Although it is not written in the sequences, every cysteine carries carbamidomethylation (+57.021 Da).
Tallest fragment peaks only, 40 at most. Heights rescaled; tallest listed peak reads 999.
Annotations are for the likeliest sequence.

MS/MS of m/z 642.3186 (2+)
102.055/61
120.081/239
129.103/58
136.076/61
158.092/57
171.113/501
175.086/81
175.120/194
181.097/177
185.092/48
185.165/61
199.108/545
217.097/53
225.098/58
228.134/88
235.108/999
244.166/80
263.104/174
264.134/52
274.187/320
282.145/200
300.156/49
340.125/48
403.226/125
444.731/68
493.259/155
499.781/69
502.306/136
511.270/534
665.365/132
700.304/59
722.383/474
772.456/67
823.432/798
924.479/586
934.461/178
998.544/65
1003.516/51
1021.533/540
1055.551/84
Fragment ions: y1 = 175.120; y2 = 274.187; y3 = 403.226; y5 = 665.365; y6 = 722.383; y7 = 823.432; y8 = 924.479; y9 = 1021.533; y9 2+ = 511.270; b2 = 263.104; y1-NH3 = 158.092; y9-H2O = 1003.516; a2 = 235.108; internal PT-CO = 171.113; internal PT-H2O = 181.097; internal PT = 199.108; internal PTT-H2O = 282.145; internal PTT = 300.156; immonium E = 102.055; immonium F = 120.081; immonium Y = 136.076
Suggested sequence: DFPTTGYVEVR 99%
Precursor error: +2.6 ppm
Share of listed intensity explained: 82%
Bond coverage: 8 of 10
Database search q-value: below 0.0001
Observed mass: 1282.623 Da
Order taken from the database: D1-F2, Y7-V8

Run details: The sample was prepared from Paracoccus denitrificans PD1222. The proteins had been digested by trypsin. Instrument: Q Exactive.